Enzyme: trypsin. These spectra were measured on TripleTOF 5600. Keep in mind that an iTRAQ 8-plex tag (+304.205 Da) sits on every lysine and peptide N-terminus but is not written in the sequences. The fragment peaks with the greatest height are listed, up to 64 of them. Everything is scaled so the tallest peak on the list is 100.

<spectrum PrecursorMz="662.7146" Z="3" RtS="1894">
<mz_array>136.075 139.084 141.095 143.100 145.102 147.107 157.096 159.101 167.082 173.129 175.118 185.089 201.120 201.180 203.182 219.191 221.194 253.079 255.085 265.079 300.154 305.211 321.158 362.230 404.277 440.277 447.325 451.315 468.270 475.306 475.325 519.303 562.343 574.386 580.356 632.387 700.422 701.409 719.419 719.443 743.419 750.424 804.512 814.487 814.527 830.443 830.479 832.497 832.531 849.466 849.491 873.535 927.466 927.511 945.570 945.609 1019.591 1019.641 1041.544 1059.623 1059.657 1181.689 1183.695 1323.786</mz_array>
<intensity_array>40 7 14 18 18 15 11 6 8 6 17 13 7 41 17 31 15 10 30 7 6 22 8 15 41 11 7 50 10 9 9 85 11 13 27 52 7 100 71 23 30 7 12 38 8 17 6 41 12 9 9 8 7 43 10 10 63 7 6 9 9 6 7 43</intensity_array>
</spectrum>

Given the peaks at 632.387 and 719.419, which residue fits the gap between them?
Spacing 87.032 -> serine (S), residue mass 87.032.

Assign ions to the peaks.
b_4-18 at 701.409 | b_2 at 519.303 | b_4 at 719.419 | b_3 at 632.387 | y_1 at 451.315 | y_5 at 927.511 | b_5 at 832.497 | b_1 at 404.277 | imm. Y at 136.075 | b_5-18 at 814.487 | y_3 at 743.419 | y_2 at 580.356 | tag ion at 305.211 | y_4 at 830.443 | PS internal at 185.089 | a_5 at 804.512 | PS-28 internal at 157.096 | y_2-18 at 562.343 | b_7 at 1059.623 | PS-18 internal at 167.082 | IS internal at 201.120 | y_6 at 1041.544 | IS-28 internal at 173.129

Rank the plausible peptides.
VDISILNPSYEK - secure